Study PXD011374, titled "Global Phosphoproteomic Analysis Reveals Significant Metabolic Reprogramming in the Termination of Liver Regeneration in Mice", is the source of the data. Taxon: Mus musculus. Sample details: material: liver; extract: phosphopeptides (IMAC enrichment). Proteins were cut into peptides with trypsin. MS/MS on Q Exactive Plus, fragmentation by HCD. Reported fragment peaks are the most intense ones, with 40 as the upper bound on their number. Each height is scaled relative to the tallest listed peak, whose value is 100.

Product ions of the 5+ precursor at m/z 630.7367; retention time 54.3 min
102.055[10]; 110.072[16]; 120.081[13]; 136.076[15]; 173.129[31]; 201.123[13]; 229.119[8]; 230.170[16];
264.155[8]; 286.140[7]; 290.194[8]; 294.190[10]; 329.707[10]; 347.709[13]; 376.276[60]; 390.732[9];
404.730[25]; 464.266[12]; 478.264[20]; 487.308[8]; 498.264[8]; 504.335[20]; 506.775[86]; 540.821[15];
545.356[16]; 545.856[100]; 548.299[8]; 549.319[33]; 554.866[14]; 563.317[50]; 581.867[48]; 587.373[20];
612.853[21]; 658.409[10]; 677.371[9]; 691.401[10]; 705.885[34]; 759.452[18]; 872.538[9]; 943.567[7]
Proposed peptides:
1. [TMT6plex]-VIHDNFGIVEGLM[Oxidation]TTVHAITAT[Phospho]QK[TMT6plex] | 99%
Cleavages seen: 11 of 23
Observed mass: 3148.647 Da
Order not fixed by the main ion series: V1-H3, L12-T22
Peak annotations: 376.276 [y1], 504.335 [y2], 290.194 [b3++], 347.709 [b4++], 404.730 [b5++], 478.264 [b6++], 506.775 [b7++], 563.317 [b8++], 612.853 [b9++], 677.371 [b10++], 705.885 [b11++], 487.308 [y2-NH3], 587.373 [y3-H3PO4], 294.190 [y3-H3PO4++], 658.409 [y4-H3PO4], 329.707 [y4-H3PO4++], 759.452 [y5-H3PO4], 872.538 [y6-H3PO4], 540.821 [y8-H3PO4++], 691.401 [y11-H3PO4++], 498.264 [b7-NH3++], 173.129 [int TV-CO], 201.123 [int TV], 229.119 [int VE], 286.140 [int VEG], 102.055 [imm E], 110.072 [imm H], 120.081 [imm F], 230.170 [cleaved tag]